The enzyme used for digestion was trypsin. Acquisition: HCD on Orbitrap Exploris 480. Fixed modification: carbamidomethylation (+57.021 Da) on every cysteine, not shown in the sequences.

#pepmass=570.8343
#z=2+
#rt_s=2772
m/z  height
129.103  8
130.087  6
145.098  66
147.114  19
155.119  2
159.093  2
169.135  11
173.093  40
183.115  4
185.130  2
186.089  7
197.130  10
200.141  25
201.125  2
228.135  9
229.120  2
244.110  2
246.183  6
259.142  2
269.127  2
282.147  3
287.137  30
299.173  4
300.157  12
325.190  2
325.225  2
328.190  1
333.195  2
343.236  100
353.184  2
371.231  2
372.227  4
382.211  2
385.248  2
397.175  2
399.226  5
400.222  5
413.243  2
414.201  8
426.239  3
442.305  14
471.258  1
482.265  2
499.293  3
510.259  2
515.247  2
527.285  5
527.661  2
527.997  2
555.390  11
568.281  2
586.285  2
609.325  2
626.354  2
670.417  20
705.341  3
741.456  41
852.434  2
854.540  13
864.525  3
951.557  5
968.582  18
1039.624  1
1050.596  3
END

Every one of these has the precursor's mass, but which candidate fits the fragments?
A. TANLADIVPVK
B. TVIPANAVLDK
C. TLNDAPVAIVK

The answer is A, TANLADIVPVK. Matches among the b and y ions: 16 for A, 3 for B and 4 for C.

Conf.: 99%
Explained peaks:
129.103	y1-H2O
130.087	y1-NH3
145.098	a2
147.114	y1
169.135	internal VP-CO
173.093	b2
185.130	internal LA
186.089	internal AN
197.130	internal VP
200.141	internal NL-CO
201.125	internal DI-CO
228.135	internal NL
229.120	internal DI
246.183	y2
259.142	a3
269.127	b3-H2O
287.137	b3
299.173	internal ANL
300.157	internal LAD
325.225	y3-H2O
328.190	internal DIV
343.236	y3
371.231	y7^2+
372.227	a4
382.211	b4-H2O
399.226	internal ADIV
400.222	b4
413.243	internal LADI
414.201	internal NLAD
442.305	y4
471.258	b5
555.390	y5
568.281	b6-H2O
586.285	b6
670.417	y6
741.456	y7
854.540	y8
951.557	y9-NH3
968.582	y9
1039.624	y10